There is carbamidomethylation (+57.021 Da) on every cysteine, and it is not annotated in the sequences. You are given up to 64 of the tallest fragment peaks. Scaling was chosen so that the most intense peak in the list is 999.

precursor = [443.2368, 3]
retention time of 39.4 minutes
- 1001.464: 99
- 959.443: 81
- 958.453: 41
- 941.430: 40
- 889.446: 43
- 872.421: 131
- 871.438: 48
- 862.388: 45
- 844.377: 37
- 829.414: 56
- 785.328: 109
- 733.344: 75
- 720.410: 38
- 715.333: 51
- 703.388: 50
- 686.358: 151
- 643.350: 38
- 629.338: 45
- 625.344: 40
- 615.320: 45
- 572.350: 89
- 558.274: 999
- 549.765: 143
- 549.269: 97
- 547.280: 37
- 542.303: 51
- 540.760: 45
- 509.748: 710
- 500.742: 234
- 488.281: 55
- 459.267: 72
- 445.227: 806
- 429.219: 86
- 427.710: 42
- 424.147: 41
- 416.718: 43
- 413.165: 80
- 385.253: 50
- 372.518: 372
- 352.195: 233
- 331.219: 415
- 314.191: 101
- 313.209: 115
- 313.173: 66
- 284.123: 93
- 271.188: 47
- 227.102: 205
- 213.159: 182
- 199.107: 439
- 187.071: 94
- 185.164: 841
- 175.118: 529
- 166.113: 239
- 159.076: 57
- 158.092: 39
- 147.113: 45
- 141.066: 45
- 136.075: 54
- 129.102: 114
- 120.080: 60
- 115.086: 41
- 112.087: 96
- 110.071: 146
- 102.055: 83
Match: VLPEGEGSIDRR
Reliability: near certain, 99%
Modified residues: none | Formula: C55H94N18O20 | Matched intensity: 82% | Bonds covered: 7 of 11 | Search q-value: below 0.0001 | Protein match: Protein 4.1 homolog,Cytoskeletal protein 4.1,Band 4.1-like protein 1,Band 4.1-like protein 2,Protein 4.1,Band 4.1-like protein 3 (MEDL_32026, A0A8S3SC82) | Stretches of unproven order: V1-L2, G7-D10
Marked peaks: {"102.055": "Imm-E", "112.087": "Imm-R-NH3", "158.092": "y1-NH3", "159.076": "EG-CO internal", "166.113": "y2++", "175.118": "y1", "185.164": "a2", "187.071": "EG internal", "199.107": "PE-CO internal", "213.159": "b2", "227.102": "PE internal", "284.123": "PEG internal", "313.209": "y2-H2O", "314.191": "y2-NH3", "331.219": "y2", "352.195": "y6++", "372.518": "y10+++", "413.165": "PEGE internal", "416.718": "y7++", "429.219": "y3-NH3", "445.227": "y8++", "500.742": "y9-H2O++", "509.748": "y9++", "542.303": "y4-NH3", "549.269": "y10-H2O++", "549.765": "y10-NH3++", "558.274": "y10++", "629.338": "y5-NH3", "686.358": "y6-NH3", "703.388": "y6", "871.438": "y8-H2O", "872.421": "y8-NH3", "889.446": "y8", "1001.464": "y9-NH3"}

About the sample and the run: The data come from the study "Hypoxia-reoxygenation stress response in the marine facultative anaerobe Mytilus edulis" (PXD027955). The sample comes from Mytilus edulis. Recorded for this sample: material: digestive gland mitochondria; extract: phosphoprotein enrichment; treatment: hypoxia-reoxygenation (10 min anoxia, 15 min reoxygenation). The proteins were cleaved with trypsin. Acquisition instrument: Q Exactive.